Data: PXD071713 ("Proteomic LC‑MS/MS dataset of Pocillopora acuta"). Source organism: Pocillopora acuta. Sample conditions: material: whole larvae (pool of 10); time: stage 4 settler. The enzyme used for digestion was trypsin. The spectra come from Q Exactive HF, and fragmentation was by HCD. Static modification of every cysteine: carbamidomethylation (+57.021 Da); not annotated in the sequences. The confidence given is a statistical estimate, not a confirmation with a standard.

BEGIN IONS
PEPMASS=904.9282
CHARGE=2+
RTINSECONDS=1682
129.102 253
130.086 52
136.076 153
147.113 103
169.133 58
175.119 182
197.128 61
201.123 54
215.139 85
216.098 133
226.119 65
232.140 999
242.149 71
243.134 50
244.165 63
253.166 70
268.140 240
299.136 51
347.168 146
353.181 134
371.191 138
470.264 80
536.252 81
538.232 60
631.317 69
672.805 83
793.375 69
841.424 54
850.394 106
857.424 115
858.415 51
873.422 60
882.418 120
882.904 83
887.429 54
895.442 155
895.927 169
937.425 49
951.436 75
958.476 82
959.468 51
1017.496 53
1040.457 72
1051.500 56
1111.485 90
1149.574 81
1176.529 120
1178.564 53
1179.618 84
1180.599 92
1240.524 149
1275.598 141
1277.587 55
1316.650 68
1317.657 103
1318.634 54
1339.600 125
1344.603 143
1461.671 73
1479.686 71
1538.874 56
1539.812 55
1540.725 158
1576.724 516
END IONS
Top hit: ELQVVEAM[Oxidation]EDICQTK
Conf.: 99%
Mods: oxidation on M8
Precursor error: +4.8 ppm
Matched intensity: 26%
Bonds covered: 8 of 14
Order not shown by the fragments: E1-L2, M8-I11, C12-T14
Peak labels:
y1-H2O	129.10
y1-NH3	130.09
y1	147.11
a2	215.14
b2	243.13
b3-H2O	353.18
b3	371.19
b4	470.26
y4	536.25
y5-H2O	631.32
precursor-H2O(2+)	895.93
y8	1040.46
y9	1111.49
y10-CH4SO	1176.53
y10	1240.52
y11-CH4SO	1275.60
y11	1339.60